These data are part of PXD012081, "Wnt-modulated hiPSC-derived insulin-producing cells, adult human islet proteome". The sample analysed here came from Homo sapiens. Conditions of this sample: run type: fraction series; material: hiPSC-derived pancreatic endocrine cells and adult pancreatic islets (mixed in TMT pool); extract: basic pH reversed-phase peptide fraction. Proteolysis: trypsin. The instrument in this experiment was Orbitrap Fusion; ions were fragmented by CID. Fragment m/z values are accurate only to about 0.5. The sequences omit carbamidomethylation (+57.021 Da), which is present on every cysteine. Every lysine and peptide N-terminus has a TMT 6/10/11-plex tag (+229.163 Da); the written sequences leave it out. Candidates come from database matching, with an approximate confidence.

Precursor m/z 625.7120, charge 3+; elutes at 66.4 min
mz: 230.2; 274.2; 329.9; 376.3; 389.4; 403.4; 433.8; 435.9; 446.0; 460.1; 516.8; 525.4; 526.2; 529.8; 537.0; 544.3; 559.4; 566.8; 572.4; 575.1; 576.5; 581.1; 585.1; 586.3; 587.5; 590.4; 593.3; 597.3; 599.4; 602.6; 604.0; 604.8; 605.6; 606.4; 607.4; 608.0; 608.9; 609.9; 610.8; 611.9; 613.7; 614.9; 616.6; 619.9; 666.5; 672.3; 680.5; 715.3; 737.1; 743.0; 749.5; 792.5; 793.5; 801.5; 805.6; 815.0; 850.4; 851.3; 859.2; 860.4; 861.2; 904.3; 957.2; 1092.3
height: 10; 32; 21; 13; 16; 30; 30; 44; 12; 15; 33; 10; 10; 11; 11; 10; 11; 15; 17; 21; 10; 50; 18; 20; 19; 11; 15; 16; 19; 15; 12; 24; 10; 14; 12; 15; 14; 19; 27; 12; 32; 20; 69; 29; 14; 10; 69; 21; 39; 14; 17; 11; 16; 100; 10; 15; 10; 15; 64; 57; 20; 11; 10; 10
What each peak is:
y2 +VR	274.2
y6	715.3
b2++ +KA	329.9
b3 +F	805.6
b4++ +L	460.1
b5++ +N	516.8
b6++ +Q	581.1
b7++ +A	616.6
b8++ +Q	680.5
b9++ +I	737.1
b10++ +E	801.5
b11++ +V	851.3
a1	559.4
y3 or b3++	403.4
prec-H2O+++	619.9
Possible sequences:
  KAFLNQAQIEVR	99%
Modified residues: only the fixed ones | Elemental formula: C79[13C]8H145N21[15N]2O22 | Monoisotopic mass: 1874.1144 Da | Precursor mass error: -0.1 ppm | Intensity explained: 39% | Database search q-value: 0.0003 | Protein: Dual specificity tyrosine-phosphorylation-regulated kinase 1A (DYRK1A, Q13627) | Neutral mass: 1874.114 Da | Order not fixed by the main ion series: K1-A2